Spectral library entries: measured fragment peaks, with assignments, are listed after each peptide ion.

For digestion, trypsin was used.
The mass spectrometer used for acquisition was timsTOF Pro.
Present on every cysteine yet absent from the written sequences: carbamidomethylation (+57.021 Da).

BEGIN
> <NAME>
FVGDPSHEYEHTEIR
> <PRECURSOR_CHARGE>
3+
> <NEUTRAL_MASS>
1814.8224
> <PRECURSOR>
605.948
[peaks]
270.0992(11)
275.2023(10)
277.5337(18)
304.1641(10) (b3)
373.6594(24)
379.1098(12)
405.1850(21)
406.2003(11)
419.1938(11) (b4)
421.2154(12)
422.1635(10)
428.1733(10)
431.6052(12)
432.1959(10)
433.2510(11)
434.0817(12)
448.7036(15)
451.0486(12)
452.1999(17)
457.5789(11)
475.2000(10)
476.0802(12)
478.7291(10)
501.7245(10)
506.7424(15)
518.2895(19) (y4)
538.5801(12)
539.6011(11)
541.2183(15)
541.6166(10)
542.2308(10)
570.2359(11)
573.7716(24)
579.2877(19)
593.2601(11)
598.1854(12)
600.3305(11)
601.8128(12)
612.7802(11)
626.3279(10)
638.3290(11) (y5-NH3)
650.7920(41) (y10(2+))
651.3085(11)
652.3068(14)
655.3420(27) (y5)
658.7681(13)
670.3136(12)
695.2663(14)
701.2162(10)
716.3486(13)
753.2946(23)
756.8538(10) (y12(2+))
757.8867(13)
767.3682(24) (y6-NH3)
783.3578(11)
784.3926(10) (y6)
785.3517(19) (y13(2+))
803.3682(13)
887.3551(11)
908.3745(10)
947.4526(61) (y7)
1076.4877(14) (y8)
1282.5713(30) (y10-H2O)
1397.6385(100) (y11)
END
Certainty: confident, 99%

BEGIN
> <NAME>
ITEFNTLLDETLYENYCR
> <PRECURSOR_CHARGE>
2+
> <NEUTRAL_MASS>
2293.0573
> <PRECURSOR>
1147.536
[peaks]
326.1707(2) (b3-H2O)
335.1508(3) (y2)
403.1613(1)
491.2490(2) (b4)
498.2131(2) (y3)
502.2487(2)
515.2551(1)
587.2816(1) (b5-H2O)
605.2894(9) (b5)
612.2554(10) (y4)
672.3032(1)
673.3664(1)
687.3650(3)
688.3257(3) (b6-H2O)
689.3262(3) (b6-NH3)
700.3576(1)
741.2949(10) (y5)
783.4036(2)
784.3459(2)
801.4106(5) (b7-H2O)
803.4043(4)
819.4208(8) (b7)
821.3297(1)
821.4410(3)
904.3572(12) (y6)
904.3917(2)
916.4766(2)
932.5131(7) (b8)
934.4493(1)
949.4861(1)
975.9447(2) (y15(2+))
976.4619(1)
1014.4744(1)
1017.4386(5) (y7)
1040.4709(2) (y16(2+))
1044.5144(1)
1047.5234(2) (b9)
1064.4583(2)
1118.4856(1) (y8)
1119.4943(1) (y8 iso1)
1138.5829(1)
1177.5725(1)
1247.5381(5) (y9)
1277.6296(1) (b11)
1362.5712(3) (y10)
1363.5701(4) (y10 iso1)
1391.7053(1)
1411.6797(9)
1411.6876(9)
1475.6289(6) (y11)
1588.7225(1) (y12)
1932.8625(3) (y15-H2O)
2162.9785(2) (y17-H2O)
2259.0454(3)
2276.0361(28)
2294.0596(100) (precursor)
2294.2217(3)
END
Certainty: confident, 99%

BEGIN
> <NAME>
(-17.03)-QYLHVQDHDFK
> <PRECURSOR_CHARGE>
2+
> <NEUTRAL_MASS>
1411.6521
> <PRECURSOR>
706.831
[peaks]
294.1859(9) (y2)
331.1764(5)
375.6473(6)
381.1459(5)
430.2402(10)
434.2388(8)
441.1909(5)
469.2349(5)
472.7452(7)
477.1401(15)
477.2047(7)
482.7404(7)
489.1759(6)
497.2490(38) (a4)
510.2553(5)
524.2582(23)
525.2450(32) (b4)
544.2512(6)
546.2627(26) (y4)
570.2922(7)
574.3082(8)
594.3048(7)
596.3141(9) (a5)
598.2277(6)
598.3083(6)
616.2449(5)
617.2775(5)
618.3596(5)
619.7819(5)
624.3068(19) (b5)
633.7880(22) (b10(2+))
646.1288(6)
652.9487(7)
658.7762(6)
661.2933(18) (y5)
670.2974(6)
684.3483(7)
689.8601(6)
697.8221(20) (precursor-H2O(2+))
698.3260(35) (precursor-NH3(2+))
698.7856(7)
698.8228(47) (precursor-NH3(2+) iso1)
700.2684(6)
742.3101(9)
752.3650(25) (b6)
762.3340(8)
772.3185(24) (y6-NH3)
789.3499(49) (y6)
851.0728(5)
858.8834(5)
867.3781(7)
867.3950(35) (b7)
876.4332(5)
888.4169(12) (y7)
888.4717(8)
942.4489(7)
1004.4525(6) (b8)
1025.4788(34) (y8)
1027.8077(6)
1119.4852(100) (b9)
1119.5326(6)
1184.6294(6)
1394.7057(20)
1412.7614(59)
END
Certainty: confident, 99%